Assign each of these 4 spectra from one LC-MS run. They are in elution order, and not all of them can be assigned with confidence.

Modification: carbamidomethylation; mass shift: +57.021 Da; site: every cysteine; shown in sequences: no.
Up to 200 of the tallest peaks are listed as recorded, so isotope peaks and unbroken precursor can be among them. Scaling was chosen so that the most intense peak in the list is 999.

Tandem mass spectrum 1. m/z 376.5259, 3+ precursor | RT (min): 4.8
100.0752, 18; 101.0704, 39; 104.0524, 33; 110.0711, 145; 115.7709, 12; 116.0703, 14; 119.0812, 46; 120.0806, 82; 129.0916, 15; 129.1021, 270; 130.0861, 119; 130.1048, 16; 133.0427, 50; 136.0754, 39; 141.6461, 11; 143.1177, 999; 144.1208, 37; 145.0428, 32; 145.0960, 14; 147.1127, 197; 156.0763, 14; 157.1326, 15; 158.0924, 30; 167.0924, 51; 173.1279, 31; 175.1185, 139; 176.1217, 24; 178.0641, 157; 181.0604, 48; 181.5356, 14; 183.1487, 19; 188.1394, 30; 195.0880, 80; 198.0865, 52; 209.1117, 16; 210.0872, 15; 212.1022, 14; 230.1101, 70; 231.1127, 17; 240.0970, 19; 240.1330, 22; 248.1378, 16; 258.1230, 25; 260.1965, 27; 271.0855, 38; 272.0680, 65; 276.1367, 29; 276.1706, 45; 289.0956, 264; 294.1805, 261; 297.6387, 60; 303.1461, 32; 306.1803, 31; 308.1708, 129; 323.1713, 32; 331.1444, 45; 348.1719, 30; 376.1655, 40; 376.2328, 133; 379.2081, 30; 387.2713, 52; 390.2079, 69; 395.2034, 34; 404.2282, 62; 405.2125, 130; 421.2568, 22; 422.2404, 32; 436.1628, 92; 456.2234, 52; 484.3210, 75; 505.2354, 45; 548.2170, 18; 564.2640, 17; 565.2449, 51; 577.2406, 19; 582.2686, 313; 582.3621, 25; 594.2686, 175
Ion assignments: no assignments
Sequences that fit: not identified

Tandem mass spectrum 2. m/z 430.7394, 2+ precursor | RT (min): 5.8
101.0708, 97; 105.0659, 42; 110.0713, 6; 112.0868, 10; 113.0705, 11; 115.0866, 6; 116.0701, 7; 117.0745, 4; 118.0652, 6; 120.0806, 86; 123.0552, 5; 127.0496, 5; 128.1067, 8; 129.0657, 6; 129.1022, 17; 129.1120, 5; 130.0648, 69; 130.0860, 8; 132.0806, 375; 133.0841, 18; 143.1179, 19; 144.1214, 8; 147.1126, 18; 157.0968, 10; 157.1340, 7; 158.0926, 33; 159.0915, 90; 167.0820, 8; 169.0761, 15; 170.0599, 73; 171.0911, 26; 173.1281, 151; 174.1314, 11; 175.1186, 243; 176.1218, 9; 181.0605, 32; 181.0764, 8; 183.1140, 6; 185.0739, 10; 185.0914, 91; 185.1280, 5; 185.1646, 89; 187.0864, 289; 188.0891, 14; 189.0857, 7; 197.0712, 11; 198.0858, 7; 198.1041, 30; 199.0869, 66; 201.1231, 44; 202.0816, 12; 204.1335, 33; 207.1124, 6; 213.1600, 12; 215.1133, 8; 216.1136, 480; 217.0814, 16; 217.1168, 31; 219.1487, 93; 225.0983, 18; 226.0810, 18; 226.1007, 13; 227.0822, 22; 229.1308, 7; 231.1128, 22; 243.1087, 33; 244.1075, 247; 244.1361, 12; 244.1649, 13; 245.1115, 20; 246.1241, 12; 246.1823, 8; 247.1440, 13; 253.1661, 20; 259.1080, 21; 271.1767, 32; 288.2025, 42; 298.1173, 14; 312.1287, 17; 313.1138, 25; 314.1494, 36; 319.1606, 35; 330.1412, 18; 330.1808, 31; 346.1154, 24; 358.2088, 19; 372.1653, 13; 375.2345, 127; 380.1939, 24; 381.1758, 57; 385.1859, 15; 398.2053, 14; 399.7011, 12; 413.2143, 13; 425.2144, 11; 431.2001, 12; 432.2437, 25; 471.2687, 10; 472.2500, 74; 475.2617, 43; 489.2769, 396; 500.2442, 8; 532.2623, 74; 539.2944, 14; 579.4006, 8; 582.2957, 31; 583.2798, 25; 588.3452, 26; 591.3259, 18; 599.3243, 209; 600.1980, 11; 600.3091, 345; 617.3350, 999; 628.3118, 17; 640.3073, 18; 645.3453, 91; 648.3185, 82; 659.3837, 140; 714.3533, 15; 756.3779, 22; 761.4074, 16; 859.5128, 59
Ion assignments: no assignments
Sequences that fit: unknown

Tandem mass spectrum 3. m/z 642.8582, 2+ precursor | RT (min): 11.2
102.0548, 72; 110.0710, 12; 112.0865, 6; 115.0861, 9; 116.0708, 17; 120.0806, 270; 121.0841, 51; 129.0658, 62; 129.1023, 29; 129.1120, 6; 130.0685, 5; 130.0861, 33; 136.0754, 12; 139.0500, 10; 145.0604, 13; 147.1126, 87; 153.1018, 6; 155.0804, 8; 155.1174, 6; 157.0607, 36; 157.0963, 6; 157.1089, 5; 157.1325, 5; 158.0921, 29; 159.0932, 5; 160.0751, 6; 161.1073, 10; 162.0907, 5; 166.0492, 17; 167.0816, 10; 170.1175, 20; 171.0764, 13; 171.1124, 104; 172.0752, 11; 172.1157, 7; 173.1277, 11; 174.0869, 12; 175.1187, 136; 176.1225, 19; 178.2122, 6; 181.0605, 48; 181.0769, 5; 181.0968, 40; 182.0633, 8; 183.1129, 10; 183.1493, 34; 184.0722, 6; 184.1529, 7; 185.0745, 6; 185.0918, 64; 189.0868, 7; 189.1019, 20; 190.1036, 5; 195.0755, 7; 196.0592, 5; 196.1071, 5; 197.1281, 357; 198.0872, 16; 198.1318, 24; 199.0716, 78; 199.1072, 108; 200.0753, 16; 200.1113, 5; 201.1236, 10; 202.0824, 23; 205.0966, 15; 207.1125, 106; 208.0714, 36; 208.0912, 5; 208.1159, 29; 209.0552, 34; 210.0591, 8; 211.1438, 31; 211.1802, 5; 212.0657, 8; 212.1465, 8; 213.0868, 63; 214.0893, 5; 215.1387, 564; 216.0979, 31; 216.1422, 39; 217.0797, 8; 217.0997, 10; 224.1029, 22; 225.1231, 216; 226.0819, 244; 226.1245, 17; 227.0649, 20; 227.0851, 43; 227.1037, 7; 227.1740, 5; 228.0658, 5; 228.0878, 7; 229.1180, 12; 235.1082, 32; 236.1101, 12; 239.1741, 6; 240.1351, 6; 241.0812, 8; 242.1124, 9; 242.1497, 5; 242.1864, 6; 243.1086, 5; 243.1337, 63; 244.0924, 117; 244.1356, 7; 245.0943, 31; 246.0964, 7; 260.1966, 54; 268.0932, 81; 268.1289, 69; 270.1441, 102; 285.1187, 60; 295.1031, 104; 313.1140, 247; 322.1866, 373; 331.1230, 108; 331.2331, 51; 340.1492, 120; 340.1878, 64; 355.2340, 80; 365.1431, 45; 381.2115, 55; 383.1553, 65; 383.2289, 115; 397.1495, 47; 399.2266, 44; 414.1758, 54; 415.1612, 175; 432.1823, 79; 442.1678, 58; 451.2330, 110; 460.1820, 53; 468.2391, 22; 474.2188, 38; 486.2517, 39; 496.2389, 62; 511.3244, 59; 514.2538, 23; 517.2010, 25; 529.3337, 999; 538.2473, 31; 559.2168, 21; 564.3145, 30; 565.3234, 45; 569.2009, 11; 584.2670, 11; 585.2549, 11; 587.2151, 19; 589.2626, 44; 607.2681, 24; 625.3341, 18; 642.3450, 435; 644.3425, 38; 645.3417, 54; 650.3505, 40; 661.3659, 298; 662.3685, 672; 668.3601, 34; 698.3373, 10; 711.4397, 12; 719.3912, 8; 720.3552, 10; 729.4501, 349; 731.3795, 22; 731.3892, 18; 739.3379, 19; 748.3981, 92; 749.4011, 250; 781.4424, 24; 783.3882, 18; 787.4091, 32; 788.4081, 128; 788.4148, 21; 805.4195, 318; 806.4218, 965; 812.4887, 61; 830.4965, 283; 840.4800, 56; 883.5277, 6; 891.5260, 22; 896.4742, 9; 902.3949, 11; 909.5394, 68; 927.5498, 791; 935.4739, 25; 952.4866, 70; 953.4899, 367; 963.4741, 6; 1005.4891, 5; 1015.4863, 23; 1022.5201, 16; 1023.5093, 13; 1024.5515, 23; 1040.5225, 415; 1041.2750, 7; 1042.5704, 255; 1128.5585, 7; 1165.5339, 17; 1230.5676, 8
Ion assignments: y1+ = 147.11; y2+ = 260.20; y3+ = 331.23; y5+ = 529.33; y7+ = 729.45; y8+ = 830.50; y9+ = 927.55; y10+ = 1042.57; b2+ = 243.13; y1-H2O+ = 129.10; y1-NH3+ = 130.09; y2-H2O+ = 242.19; y5-H2O+ = 511.32; y7-H2O+ = 711.44; y8-H2O+ = 812.49; y9-H2O+ = 909.54; b2-H2O+ = 225.12; b3-H2O+ = 340.15; b5-H2O+ = 538.25; a1+ = 102.05; a2+ = 215.14; int. PTA = 270.14; int. IPTA = 383.23; int. PTSI = 399.23; a2+ iso1 = 216.14; b2-H2O+ iso1 = 226.12; b2+ iso1 = 244.14
Sequences that fit:
1. EIDPTSIPTAIK (probable, 95%)
Likely also present: ENSFGSPLEFR, 2+, precursor 641.81. Ions: y1+ = 175.12; b2+ = 244.09; y2+ = 322.19; b3+ = 331.12; y3+ = 451.23; y4+ = 564.31; y5+ = 661.37; y6+ = 748.40; y7+ = 805.42; y8+ = 952.49

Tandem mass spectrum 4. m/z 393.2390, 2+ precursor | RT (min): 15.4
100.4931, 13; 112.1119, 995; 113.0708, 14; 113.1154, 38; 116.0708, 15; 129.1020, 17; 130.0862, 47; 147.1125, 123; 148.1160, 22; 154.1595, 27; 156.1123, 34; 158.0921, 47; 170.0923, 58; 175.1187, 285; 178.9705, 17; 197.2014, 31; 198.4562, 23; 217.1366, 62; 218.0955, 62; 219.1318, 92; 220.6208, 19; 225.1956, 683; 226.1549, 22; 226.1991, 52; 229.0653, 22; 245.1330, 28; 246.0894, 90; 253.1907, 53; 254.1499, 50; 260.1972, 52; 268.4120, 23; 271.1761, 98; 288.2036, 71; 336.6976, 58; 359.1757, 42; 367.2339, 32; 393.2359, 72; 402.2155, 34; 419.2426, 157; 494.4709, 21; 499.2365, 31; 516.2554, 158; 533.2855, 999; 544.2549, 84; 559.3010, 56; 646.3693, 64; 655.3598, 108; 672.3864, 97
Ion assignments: no assignments
Sequences that fit: none found

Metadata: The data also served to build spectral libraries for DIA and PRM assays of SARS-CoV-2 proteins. Digestion protease: trypsin. The instrument used was Orbitrap Fusion Lumos.